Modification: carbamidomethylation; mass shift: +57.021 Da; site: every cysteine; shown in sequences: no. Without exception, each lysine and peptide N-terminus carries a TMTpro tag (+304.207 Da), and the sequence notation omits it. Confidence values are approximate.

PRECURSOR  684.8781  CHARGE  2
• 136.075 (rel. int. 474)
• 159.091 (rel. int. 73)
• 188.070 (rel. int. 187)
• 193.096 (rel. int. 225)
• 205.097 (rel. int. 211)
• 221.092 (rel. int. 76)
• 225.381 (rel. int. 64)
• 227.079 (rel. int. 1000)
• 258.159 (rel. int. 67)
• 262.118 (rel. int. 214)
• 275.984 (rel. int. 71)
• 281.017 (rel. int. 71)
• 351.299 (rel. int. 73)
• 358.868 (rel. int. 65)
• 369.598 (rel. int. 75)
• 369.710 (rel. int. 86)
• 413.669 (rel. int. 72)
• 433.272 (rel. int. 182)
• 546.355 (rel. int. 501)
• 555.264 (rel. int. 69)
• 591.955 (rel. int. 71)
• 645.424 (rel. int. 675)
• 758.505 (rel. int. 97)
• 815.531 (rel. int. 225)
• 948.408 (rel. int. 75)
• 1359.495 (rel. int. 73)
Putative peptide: GALVLGYEGW (confidence 0.99)
Mods: only the fixed ones | Elemental formula: C59[13C]7H98N12[15N]2O17 | From protein: Non-selective voltage-gated ion channel VDAC1 (Vdac1, Q9Z2L0) | Cleavage: one end was not made by the enzyme
Fragment matches:
y_1 +W	205.10
y_2 +G	262.12
b_2 +GA	433.27
b_3 +L	546.36
b_4 +V	645.42
b_5 +L	758.51
b_6 +G	815.53
int(GY-CO)	193.10
int(GY)	221.09
immonium Y	136.08
immonium W	159.09

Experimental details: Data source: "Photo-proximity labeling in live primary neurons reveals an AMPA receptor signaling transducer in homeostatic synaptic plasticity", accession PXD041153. Sample source (organism): Rattus norvegicus. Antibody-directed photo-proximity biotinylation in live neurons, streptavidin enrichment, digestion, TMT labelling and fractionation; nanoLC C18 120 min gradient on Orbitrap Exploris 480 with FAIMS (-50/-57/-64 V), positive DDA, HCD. The sample: material: primary neurons. enzyme=trypsin. The spectra were recorded on Orbitrap Exploris 480. These are deconvoluted peaks, so an ion of higher charge, the precursor included, can appear at its 1+ m/z.